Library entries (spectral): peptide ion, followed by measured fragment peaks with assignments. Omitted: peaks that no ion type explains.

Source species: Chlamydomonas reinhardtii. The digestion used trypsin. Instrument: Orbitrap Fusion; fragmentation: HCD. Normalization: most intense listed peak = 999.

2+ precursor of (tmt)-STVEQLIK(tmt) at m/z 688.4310
[
230.171[782] intact tag
317.203[103] b1
376.276[999] y1
489.368[151] y2
517.318[95] b3
602.447[101] y3
646.359[150] b4
679.417[519] prec-H2O^2
730.500[99] y4
774.414[182] b5
859.552[161] y5
887.504[310] b6
1000.592[235] b7
1059.660[99] y7
]
Reliability: 99%

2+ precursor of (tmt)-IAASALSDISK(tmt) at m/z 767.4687
[
230.171[999] intact tag
315.260[222] a1
343.255[334] b1
376.278[435] y1
414.292[226] b2
463.311[223] y2
485.330[178] b3
572.363[165] b4
576.392[296] y3
643.401[223] b5
756.487[123] b6
758.462[277] prec-H2O^2
758.953[131] prec-NH3^2
778.454[254] y5
958.545[441] b8
962.570[117] y7
1049.608[233] y8
1071.631[121] b9
1102.634[150] y9-H2O
1120.647[181] y9
1191.687[484] y10
]
Reliability: 99%

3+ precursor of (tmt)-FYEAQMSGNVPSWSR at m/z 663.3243
[
101.071[43] Imm-Q
104.053[139] Imm-M
120.081[69] Imm-F
136.076[51] Imm-Y
159.092[47] Imm-W
172.072[38] int GN
175.119[104] y1
200.103[44] int AQ
230.171[166] intact tag
259.105[74] int SGN
262.152[46] y2
316.664[96] y5^2
377.237[88] b1
448.235[59] y3
535.258[88] y4
540.303[141] b2
614.310[48] y5-H2O
615.286[91] y5-NH3
632.317[999] y5
641.353[70] a3
669.346[590] b3
731.384[100] y6
740.385[431] b4
840.448[139] a5
845.426[101] y7
868.442[774] b5
885.428[52] y8-NH3
902.449[321] y8
971.481[38] y9-H2O
972.464[75] y9-NH3
989.483[396] y9
999.480[155] b6
1086.507[35] b7
1103.485[40] y10-NH3
1120.517[163] y10
1257.587[101] b9
]
Reliability: 99%